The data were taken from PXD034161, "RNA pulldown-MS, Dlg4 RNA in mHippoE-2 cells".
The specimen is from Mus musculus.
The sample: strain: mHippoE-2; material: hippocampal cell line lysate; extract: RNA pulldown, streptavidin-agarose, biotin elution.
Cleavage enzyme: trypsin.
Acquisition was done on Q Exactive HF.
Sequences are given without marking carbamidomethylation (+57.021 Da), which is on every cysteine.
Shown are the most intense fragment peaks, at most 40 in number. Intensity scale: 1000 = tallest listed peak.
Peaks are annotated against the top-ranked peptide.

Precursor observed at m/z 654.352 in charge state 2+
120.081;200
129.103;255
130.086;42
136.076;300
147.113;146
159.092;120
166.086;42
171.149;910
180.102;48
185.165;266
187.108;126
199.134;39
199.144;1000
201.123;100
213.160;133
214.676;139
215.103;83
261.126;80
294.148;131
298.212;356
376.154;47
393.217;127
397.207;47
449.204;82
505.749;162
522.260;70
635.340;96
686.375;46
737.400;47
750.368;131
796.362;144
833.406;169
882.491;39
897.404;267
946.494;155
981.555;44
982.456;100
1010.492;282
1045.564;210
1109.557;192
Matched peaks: y1 (147.113); y2 (294.148); y3 (393.217); y4 (522.260); y5 (635.340); y6 (750.368); y7 (897.404); y7(2+) (449.204); y8 (1010.492); y8(2+) (505.749); y9 (1109.557); b2 (199.144); b3 (298.212); y1-H2O (129.103); y1-NH3 (130.086); y6-CH4SO (686.375); y7-CH4SO (833.406); y8-CH4SO (946.494); y9-CH4SO (1045.564); a2 (171.149); internal VL-CO (185.165); internal VL (213.160); internal LM[Oxidation] (261.126); internal LM[Oxidation]D (376.154)
Top candidate: VVVLM[Oxidation]DLEVM[Oxidation]K [99%]
Mods: oxidation on M5 and oxidation on M10; Formula: C57H102N12O18S2; Theoretical neutral mass: 1306.6876 Da; Explained intensity: 77%; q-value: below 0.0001; Protein: Replication protein A 70 kDa DNA-binding subunit (Rpa1, Q8VEE4); Position in protein: 93-103; Species: Mus musculus; Precursor neutral mass: 1306.689 Da